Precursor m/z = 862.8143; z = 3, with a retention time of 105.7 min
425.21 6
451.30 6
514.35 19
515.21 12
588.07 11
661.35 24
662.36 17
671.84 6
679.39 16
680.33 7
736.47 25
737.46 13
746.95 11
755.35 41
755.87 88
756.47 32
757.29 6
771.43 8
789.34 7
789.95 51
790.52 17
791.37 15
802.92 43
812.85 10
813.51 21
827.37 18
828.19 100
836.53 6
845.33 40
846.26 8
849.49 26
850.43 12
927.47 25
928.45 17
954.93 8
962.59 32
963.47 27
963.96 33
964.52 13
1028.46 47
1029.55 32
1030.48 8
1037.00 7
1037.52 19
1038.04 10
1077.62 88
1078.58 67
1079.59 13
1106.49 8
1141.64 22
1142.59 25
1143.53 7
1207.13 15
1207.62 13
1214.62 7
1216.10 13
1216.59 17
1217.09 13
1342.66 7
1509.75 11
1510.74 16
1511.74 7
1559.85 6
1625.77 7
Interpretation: (tmtpro)-AFGVGLIDPASLITHEFPLER 99%
Molecular formula: C114[13C]7H189N27[15N]2O33; Monoisotopic mass: 2585.4178 Da; Error: +1.3 ppm; Share of listed intensity explained: 54%; Backbone bonds with an ion: 16 of 20; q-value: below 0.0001
Fragment matches: 425.21 b6 2+; 514.35 y4; 588.07 b9 2+; 661.35 y5; 671.84 y11 2+; 679.39 b4; 680.33 b4 isotope; 736.47 b5; 737.46 b5 isotope; 755.87 y13 2+; 771.43 b13-H2O 2+ or b13-NH3 2+; 790.52 y6; 812.85 y14 2+; 849.49 b6; 850.43 b6 isotope; 927.47 y7; 928.45 y7 isotope; 962.59 b7; 963.96 b16 2+; 1028.46 y8; 1029.55 y8 isotope; 1037.52 b17 2+; 1077.62 b8; 1078.58 b8 isotope; 1106.49 y20 2+; 1141.64 y9; 1142.59 b19 2+; 1207.13 b20 2+; 1509.75 y13

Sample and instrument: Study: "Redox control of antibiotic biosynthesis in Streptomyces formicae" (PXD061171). The sample was obtained from Streptomyces formicae. The sample: material: whole-cell biomass; medium: SFM agar; time: 5 days growth. Proteins were digested with trypsin. MS/MS on Orbitrap Eclipse, fragmentation by CID. MS2 resolution: low (0.5 m/z tolerance).